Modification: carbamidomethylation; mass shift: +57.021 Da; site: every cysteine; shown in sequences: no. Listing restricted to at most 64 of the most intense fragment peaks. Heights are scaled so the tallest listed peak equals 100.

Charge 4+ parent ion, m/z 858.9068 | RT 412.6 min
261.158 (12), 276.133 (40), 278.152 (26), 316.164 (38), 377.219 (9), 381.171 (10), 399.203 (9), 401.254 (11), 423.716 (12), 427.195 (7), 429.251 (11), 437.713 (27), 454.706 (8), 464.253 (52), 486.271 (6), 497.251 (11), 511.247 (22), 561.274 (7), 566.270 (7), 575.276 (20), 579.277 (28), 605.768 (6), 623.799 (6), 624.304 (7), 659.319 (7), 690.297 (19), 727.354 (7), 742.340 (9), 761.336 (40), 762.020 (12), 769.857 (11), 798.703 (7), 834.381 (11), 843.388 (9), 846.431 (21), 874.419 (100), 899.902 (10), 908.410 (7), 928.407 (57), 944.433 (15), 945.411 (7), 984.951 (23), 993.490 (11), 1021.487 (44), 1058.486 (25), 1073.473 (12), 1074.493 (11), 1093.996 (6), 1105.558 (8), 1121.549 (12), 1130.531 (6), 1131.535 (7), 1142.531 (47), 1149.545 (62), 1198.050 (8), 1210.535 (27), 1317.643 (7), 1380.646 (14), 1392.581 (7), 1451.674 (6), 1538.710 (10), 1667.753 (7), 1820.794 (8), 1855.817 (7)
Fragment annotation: 278.152 [y2 +MK]; 377.219 [y3 +V]; 464.253 [y4 +S]; 579.277 [y5 +N(+0.98)]; 742.340 [y6 +Y]; 843.388 [y7 +T]; 944.433 [y8 +T]; 1073.473 [y9 +E]; 1210.535 [y10 +H]; 605.768 [y10++]; 1380.646 [y12 +GI]; 1451.674 [y13 +A]; 1538.710 [y14 +S]; 769.857 [y14++]; 1667.753 [y15 +E]; 834.381 [y15++]; 899.902 [y16++ +M]; 1855.817 [y17 +G]; 928.407 [y17++]; 984.951 [y18++ +L]; 1058.486 [y19++ +F]; 1093.996 [y20++ +A]; 1142.531 [y21++ +P]; 762.020 [y21+++]; 690.297 [b5]; 761.336 [b6 +A]; 381.171 [b6++]; 874.419 [b7 +L]; 437.713 [b7++]; 1021.487 [b8 +F]; 511.247 [b8++]; 1149.545 [b9 +Q]; 575.276 [b9++]; 623.799 [b10++ +P]; 1317.643 [b11 +A]; 659.319 [b11++]; 561.274 [y5-H2O]; 1198.050 [y22-NH3++]; 1131.535 [b9-H2O]; 566.270 [b9-H2O++]; 993.490 [a8]; 1121.549 [a9]; 261.158 [internal LF]; 276.133 [internal FQ]; 316.164 [internal PAF]; 486.271 [internal LFQP]; 624.304 [b10++ isotope]
Candidates, best first: {"FRCPEALFQPAFLGMESAGIHETTYN(+0.98)SVMK": "99%"}
Modifications: deamidation on N26; Theoretical neutral mass: 3431.5989 Da; Error: -0.2 ppm; Intensity explained: 86%; Bonds covered: 23 of 29; Precursor neutral mass: 3431.598 Da

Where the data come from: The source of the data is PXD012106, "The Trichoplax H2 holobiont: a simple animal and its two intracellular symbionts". The specimen is from Trichoplax sp. H2. FASP digestion of pooled Trichoplax (10 or 30 animals), 0.8-3 ug peptide, nanoLC 75 cm C18 column with 460 min gradient, Q Exactive Plus. The protease used was trypsin. Fragmentation was done with HCD.